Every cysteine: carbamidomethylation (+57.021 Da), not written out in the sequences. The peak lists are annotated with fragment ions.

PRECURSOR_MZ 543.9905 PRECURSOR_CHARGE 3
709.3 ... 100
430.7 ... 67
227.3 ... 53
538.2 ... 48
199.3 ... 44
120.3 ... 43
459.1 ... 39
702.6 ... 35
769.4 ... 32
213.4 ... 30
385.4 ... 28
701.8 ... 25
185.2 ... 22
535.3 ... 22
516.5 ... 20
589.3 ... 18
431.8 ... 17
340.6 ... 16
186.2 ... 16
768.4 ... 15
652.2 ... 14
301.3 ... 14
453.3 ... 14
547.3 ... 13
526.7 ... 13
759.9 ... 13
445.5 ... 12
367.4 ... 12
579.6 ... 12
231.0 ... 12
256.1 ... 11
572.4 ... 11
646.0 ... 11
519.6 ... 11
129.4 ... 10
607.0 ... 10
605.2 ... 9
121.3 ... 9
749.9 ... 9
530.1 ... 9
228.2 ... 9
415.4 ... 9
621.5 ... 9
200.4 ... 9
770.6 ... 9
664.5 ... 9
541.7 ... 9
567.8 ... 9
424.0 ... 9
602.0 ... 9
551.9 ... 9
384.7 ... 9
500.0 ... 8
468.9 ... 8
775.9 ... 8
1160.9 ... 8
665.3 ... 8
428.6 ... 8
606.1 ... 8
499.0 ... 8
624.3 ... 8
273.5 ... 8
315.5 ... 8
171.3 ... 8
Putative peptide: unassigned
Precursor neutral mass: 1628.950 Da

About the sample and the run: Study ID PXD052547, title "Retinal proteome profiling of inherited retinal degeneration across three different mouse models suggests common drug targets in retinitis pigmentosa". The sample was obtained from Mus musculus. Recorded for this sample: material: retina; genotype: RhoP23H/WT heterozygous; health: retinitis pigmentosa model (autosomal dominant). Proteins were digested with trypsin. Instrument and fragmentation method: Orbitrap Fusion Lumos, HCD. Expect fragment mass errors of up to 0.5 m/z.